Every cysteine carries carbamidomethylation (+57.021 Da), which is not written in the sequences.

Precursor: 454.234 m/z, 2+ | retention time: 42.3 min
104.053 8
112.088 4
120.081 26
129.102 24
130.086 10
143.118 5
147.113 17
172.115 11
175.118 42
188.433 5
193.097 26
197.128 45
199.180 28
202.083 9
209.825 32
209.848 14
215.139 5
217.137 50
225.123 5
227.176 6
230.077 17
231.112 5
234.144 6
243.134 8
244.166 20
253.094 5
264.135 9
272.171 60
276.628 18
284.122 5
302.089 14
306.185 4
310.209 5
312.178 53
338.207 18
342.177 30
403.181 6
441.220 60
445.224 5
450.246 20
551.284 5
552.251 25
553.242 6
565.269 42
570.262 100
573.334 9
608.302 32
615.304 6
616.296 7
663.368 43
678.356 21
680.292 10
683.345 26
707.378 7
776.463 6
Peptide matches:
1. [-17.0265]-QIIEEHR (50%)
2. [-17.0265]-QLLEEHR (50%)
I/L variants: identical fragment masses.
Neutral mass: 906.453 Da
Fragment annotation, taking the likeliest candidate:
112.09,imm(R-17)
175.12,y1
197.13,a2
199.18,II-28 internal
215.14,IE-28 internal
225.12,b2
227.18,II internal
243.13,IE internal
276.63,y4-18(2+)
310.21,a3
312.18,y2
338.21,b3
342.18,y5(2+)
441.22,y3
552.25,y4-18
553.24,y4-17
570.26,y4
683.35,y5

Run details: Sample details: organism: Liquorilactobacillus hordei; strain: TMW 1.1822; material: whole culture cells; treatment: none (single culture); time: 10 hour; medium: water kefir medium. The proteins were cleaved with trypsin. Spectra were recorded on Q Exactive HF using HCD fragmentation.